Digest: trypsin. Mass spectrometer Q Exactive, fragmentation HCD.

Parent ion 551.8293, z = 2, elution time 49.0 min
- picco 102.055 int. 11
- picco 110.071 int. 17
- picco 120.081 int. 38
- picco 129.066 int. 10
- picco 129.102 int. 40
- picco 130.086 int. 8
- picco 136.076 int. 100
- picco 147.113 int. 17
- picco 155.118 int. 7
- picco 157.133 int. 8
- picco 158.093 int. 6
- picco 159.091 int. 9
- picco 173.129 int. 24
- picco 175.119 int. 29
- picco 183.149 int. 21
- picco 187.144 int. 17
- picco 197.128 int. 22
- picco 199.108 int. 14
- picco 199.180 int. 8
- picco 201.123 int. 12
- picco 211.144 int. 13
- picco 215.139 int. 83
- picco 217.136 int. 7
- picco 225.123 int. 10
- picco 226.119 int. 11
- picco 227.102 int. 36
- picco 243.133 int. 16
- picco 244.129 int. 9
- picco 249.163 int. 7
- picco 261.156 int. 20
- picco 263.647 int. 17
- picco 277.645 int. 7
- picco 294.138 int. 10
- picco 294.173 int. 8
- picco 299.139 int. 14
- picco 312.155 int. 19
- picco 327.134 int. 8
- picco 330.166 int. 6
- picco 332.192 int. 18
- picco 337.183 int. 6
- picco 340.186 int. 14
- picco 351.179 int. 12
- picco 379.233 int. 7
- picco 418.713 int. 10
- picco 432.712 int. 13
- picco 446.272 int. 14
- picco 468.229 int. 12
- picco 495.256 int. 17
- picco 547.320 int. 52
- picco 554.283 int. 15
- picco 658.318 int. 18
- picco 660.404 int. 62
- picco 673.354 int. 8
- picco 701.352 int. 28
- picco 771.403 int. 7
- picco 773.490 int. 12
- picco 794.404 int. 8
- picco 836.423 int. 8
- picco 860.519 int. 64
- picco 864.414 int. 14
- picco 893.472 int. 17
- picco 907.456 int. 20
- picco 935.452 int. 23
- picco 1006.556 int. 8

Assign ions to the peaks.
y1 +R at 175.119, y4 +SAL at 446.272, y5 +T at 547.320, y6 +I at 660.404, y7 +I at 773.490, y8 +S at 860.519, b2 +EI at 243.133, b3 +S at 330.166, y1-NH3 at 158.093, b2-H2O at 225.123, b3-H2O at 312.155, a1 at 102.055, a2 at 215.139

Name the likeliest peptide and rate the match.
EISIITSALR, probability 0.99

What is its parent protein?
Integrator complex subunit 10 (INTS10, Q9NVR2), residues 79 to 88.